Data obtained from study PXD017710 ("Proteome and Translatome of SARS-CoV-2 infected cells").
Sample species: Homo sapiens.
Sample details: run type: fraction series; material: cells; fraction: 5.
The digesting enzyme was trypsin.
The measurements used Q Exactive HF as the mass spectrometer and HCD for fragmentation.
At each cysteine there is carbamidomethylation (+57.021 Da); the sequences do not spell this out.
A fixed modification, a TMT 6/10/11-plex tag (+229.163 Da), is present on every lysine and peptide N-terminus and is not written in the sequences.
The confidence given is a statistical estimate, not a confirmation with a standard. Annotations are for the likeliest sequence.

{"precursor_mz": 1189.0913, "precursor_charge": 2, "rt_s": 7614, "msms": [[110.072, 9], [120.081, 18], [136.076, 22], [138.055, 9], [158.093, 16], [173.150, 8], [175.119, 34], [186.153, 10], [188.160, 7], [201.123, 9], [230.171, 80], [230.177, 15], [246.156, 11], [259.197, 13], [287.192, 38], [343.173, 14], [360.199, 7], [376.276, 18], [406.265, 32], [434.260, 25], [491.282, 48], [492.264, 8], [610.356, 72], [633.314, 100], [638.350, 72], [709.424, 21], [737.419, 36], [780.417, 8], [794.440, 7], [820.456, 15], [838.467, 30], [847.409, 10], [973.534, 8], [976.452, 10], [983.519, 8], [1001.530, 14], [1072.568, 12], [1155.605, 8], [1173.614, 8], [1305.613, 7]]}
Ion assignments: imm(F) (120.081); imm(Y) (136.076); y1-NH3 (158.093); y1 (175.119); int(VT) (201.123); whole tag (230.171); y2 (246.156); a1 (259.197); b1 (287.192); y3-NH3 (343.173); y3 (360.199); a2 (406.265); b2 (434.260); b3 (491.282); a4 (610.356); y6 (633.314); b4 (638.350); a5 (709.424); b5 (737.419); b6-H2O (820.456); b6 (838.467); y8 (847.409); a7 (973.534); y9 (976.452); b7-H2O (983.519); b7 (1001.530); b8 (1072.568); b9-H2O (1155.605); b9 (1173.614); y12 (1305.613)
Shortlist: {"GFGFVTYATVEEVDAAMNAR": 0.99}
PTMs: only the fixed ones
Calculated mass: 2376.1623 Da
Mass error: +2.4 ppm
Intensity explained: 89%
Neutral mass: 2376.168 Da
Residues the ladder does not order: V10-E11, V13-D14, A15-M17